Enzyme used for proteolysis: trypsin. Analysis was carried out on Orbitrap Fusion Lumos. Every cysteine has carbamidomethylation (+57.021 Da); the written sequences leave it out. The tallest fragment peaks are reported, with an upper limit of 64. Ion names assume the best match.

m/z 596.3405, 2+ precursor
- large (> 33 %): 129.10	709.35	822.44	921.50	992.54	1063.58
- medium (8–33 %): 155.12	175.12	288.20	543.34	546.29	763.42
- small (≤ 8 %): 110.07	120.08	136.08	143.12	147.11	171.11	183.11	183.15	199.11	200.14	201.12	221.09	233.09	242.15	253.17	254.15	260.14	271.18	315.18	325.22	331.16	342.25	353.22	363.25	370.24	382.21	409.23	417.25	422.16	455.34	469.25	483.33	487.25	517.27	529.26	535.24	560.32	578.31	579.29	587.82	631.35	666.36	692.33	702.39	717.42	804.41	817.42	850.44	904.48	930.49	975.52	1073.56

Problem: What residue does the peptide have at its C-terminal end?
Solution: Arginine, i.e. R.

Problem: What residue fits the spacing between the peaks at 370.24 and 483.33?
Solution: The separation is 113.09, consistent with leucine or isoleucine (L/I) at residue mass 113.08.

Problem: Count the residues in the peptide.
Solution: Peptide length = 10 residues.

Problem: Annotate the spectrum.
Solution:
  175.12 y1
  288.20 y2
  417.25 y3
  546.29 y4
  709.35 y5
  822.44 y6
  921.50 y7
  992.54 y8
  1063.58 y9
  200.14 b2
  271.18 b3
  370.24 b4
  483.33 b5
  904.48 b8
  529.26 y4-NH3
  692.33 y5-NH3
  975.52 y8-NH3
  183.11 b2-NH3
  253.17 b3-H2O
  254.15 b3-NH3
  353.22 b4-NH3
  342.25 a4
  455.34 a5
  587.82 precursor-NH3²⁺
  143.12 internal-AV-CO
  171.11 internal-AV
  242.15 internal-AAV
  422.16 internal-YEE
  535.24 internal-LYEE
  136.08 imm Y

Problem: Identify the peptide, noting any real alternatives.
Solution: KAAVLYEELR (confidence 99%)

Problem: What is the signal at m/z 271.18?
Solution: That peak, m/z 271.18, is b3: the first 3 residues (KAA), charge 1+.